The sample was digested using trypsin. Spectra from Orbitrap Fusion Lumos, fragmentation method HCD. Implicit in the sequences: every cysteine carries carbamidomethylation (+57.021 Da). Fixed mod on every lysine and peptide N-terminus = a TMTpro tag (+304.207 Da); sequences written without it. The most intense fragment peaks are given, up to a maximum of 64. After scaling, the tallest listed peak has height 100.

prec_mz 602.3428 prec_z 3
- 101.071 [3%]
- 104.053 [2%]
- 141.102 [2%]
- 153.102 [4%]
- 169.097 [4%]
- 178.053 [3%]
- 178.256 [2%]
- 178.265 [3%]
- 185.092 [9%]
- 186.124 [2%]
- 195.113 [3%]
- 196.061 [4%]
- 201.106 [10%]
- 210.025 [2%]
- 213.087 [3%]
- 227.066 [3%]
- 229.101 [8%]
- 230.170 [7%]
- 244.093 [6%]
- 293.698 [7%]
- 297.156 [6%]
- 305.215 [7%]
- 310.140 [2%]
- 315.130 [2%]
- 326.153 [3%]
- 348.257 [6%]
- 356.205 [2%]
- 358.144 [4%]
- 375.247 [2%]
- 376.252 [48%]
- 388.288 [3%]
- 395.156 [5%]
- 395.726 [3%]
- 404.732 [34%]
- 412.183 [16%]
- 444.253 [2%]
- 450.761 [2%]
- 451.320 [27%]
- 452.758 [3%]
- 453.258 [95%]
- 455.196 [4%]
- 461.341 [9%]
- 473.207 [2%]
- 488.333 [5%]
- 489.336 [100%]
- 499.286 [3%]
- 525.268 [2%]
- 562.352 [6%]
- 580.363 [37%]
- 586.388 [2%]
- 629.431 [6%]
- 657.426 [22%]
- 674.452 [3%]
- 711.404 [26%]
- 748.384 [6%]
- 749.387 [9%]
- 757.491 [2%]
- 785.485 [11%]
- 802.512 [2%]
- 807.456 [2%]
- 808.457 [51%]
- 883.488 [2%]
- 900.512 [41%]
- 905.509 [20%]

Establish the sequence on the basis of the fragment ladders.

Precursor at m/z 602.3428 and 3+, hence neutral mass 1804.007 Da.

Starting from water plus a proton (19.018), the y series reads from the C-terminus:
y1 451.320: +432.302 = K(+304.21)
y2 580.363: +129.043 = E
y3 711.404: +131.041 = M
y4 808.457: +97.053 = P
y5 905.509: +97.052 = P
Gap between the last y ion and the whole peptide (MH+): 899.50 = residues left unassigned

Stepping through the b ions from the N-terminus, beginning from a proton (1.007):
b1 376.252: +375.245 = A with the terminal +304.21
b2 489.336: +113.084 = L/I
b3 586.388: +97.052 = P
b4 657.426: +71.038 = A
b5 785.485: +128.059 = Q
b6 900.512: +115.027 = D

Peptide matched to the spectrum: ALPAQDPPMEK, computed mass 1804.005 Da. The mass differences alone cannot distinguish L from I.

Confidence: 0.99
Fragment annotation: 101.071: immonium Q; 104.053: immonium M; 141.102: int PA-CO; 169.097: int PA; 185.092: int DP-CO; 195.113: int PP; 201.106: int PM-CO; 213.087: int DP; 229.101: int PM; 244.093: int QD; 297.156: int PAQ; 305.215: cleaved tag; 310.140: int DPP; 315.130: int AQD; 326.153: int PPM; 348.257: a1; 356.205: y3++; 358.144: int PME; 376.252: b1; 395.726: y4-H2O++; 404.732: y4++; 412.183: int PAQD; 444.253: y5-H2O++; 451.320: y1; 453.258: y5++; 455.196: int PPME; 461.341: a2; 489.336: b2; 562.352: y2-H2O; 580.363: y2; 586.388: b3; 629.431: a4; 657.426: b4; 711.404: y3; 757.491: a5; 785.485: b5; 808.457: y4; 883.488: b6-NH3; 900.512: b6; 905.509: y5